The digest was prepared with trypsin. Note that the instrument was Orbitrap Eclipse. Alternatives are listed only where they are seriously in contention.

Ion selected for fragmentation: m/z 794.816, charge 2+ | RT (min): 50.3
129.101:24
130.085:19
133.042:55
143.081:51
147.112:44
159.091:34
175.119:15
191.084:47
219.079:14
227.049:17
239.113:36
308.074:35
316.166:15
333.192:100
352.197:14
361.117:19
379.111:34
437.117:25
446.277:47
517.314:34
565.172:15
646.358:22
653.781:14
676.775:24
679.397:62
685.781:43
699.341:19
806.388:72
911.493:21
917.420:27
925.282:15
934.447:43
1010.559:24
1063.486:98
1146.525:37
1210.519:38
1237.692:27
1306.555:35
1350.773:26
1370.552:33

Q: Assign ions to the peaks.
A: [(147.112, "y1"), (333.192, "y2"), (446.277, "y3"), (517.314, "y4"), (646.358, "y5"), (806.388, "y6"), (934.447, "y7"), (1063.486, "y8"), (1210.519, "y9"), (1370.552, "y10"), (685.781, "y10++"), (219.079, "b2"), (379.111, "b3"), (129.101, "y1-H2O"), (130.085, "y1-NH3"), (316.166, "y2-NH3"), (917.420, "y7-NH3"), (1146.525, "y9-CH4SO"), (1306.555, "y10-CH4SO"), (653.781, "y10-CH4SO++"), (676.775, "y10-H2O++"), (191.084, "a2"), (308.074, "int C[Carbamidomethyl]M[Oxidation]"), (361.117, "int C[Carbamidomethyl]EA"), (437.117, "int C[Carbamidomethyl]M[Oxidation]E"), (565.172, "int C[Carbamidomethyl]M[Oxidation]EQ"), (133.042, "immonium C(cam)"), (159.091, "immonium W")]

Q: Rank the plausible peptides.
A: SMC[Carbamidomethyl]M[Oxidation]EQC[Carbamidomethyl]EALWK
ID confidence: confident
Runners-up: none in contention

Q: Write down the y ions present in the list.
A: y1, y2, y3, y4, y5, y6, y7, y8, y9 and y10.

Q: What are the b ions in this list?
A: b2 and b3.